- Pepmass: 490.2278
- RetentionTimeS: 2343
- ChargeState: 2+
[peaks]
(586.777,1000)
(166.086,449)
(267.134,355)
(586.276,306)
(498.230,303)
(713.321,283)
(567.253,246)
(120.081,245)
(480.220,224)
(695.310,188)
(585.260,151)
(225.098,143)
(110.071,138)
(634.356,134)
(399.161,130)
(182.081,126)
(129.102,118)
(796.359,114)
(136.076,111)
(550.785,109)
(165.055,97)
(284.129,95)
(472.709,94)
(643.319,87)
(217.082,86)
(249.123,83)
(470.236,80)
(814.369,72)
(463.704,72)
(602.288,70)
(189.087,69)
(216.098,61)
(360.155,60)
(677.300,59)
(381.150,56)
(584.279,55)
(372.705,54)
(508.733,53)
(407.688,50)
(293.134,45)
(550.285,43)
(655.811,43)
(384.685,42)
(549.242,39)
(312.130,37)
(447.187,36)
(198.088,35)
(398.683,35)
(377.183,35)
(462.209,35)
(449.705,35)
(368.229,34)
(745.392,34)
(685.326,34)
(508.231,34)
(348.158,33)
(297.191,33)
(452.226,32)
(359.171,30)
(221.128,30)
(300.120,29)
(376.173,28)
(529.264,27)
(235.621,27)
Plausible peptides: {"HSSSVSQTF": "99%"}
Modified residues: none; Chemical formula: C41H62N12O16; Calculated monoisotopic mass: 978.4407 Da; Precursor mass error: +0.4 ppm; Intensity explained: 52%; Protein match: Transcription factor GATA-4 (GATA4, P43694); Protein's organism: Homo sapiens; Neutral mass: 978.441 Da; Order not shown by the fragments: H1-S2
Interpreted peaks:
ion	m/z
y1	166.086
y2	267.134
b2	225.098
b3	312.130
b4	399.161
b5	498.230
b6	585.260
b6 2+	293.134
b7	713.321
b8	814.369
b8 2+	407.688
y2-H2O	249.123
y3-H2O	377.183
b4-H2O	381.150
b5-H2O	480.220
b6-H2O	567.253
b6-H2O 2+	284.129
b7-H2O	695.310
b7-H2O 2+	348.158
b8-H2O	796.359
b8-H2O 2+	398.683
a5	470.236
a7	685.326
internal SQ-H2O	198.088
internal SQ	216.098
imm(H)	110.071
imm(F)	120.081

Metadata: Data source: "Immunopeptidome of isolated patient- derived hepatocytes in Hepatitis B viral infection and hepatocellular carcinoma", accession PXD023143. The origin of the sample is Homo sapiens. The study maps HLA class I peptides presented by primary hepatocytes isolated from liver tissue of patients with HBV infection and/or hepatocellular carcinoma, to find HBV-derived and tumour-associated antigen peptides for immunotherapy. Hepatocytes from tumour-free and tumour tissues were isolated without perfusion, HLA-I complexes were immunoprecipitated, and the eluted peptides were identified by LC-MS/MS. Recorded for this sample: extract: HLA-I bound peptides (immunoprecipitation). The samples were not digested with a protease. Fragment spectra were generated by HCD and measured on Orbitrap Fusion Lumos.